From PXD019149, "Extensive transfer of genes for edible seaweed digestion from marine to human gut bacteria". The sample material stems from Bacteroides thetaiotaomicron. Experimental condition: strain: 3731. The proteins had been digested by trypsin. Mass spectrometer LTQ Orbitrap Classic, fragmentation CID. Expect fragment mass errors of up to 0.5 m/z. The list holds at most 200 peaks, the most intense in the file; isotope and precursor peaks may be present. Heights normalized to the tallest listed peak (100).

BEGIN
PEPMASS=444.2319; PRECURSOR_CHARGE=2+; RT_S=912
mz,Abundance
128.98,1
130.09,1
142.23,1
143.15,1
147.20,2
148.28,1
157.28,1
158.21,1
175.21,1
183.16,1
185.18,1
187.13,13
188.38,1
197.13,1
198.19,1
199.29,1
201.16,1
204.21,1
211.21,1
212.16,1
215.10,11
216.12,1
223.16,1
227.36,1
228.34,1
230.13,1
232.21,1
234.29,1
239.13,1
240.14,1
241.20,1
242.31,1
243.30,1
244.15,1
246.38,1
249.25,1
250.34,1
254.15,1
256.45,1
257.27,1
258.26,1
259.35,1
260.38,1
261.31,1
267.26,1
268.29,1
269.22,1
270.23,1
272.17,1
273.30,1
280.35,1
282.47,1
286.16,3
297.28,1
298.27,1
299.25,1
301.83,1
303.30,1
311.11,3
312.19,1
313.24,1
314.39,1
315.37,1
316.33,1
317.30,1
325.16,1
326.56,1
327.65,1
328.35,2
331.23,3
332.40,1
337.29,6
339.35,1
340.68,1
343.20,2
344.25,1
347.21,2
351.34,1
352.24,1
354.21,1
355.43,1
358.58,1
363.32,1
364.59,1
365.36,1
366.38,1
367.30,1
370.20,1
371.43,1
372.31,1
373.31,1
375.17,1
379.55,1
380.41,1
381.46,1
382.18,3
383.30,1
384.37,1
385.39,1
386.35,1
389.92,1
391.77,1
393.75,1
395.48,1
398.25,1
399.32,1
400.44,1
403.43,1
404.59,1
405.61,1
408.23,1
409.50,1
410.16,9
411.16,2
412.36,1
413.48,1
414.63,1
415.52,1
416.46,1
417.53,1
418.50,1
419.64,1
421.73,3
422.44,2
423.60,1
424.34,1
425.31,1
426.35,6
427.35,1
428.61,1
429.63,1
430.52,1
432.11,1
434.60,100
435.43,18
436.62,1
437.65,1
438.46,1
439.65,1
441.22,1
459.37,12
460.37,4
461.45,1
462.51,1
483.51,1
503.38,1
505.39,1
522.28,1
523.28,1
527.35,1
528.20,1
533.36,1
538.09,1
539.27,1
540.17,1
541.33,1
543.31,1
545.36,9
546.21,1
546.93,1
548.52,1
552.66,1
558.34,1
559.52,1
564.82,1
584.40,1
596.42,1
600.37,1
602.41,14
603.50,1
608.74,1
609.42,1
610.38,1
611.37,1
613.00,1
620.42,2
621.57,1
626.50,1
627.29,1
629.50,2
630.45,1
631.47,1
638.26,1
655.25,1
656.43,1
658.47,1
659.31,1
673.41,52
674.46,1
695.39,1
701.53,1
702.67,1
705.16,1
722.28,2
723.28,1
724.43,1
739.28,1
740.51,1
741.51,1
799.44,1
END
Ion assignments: 187.13 a2 | 215.10 b2 | 286.16 b3 | 337.29 y7++ | 422.44 b5-H2O | 423.60 b5-H2O M+1 | 545.36 y5 | 546.21 y5 M+1 | 602.41 y6 | 603.50 y6 M+1 | 673.41 y7 | 674.46 y7 M+1
Assignment: TLAGPTN[Deamidated]GR
Confidence: 0.98
PTMs: deamidation on N7
Molecular formula: C36H62N12O14
Calculated mass: 886.4508 Da
Precursor mass error: -1.8 ppm
Share of listed intensity explained: 32%
From protein: nucleoside-diphosphate kinase (ndk, A0A0P0F5Q1)
Organism: Bacteroides thetaiotaomicron
Neutral mass: 886.449 Da
Order not fixed by the main ion series: T1-L2, P5-R9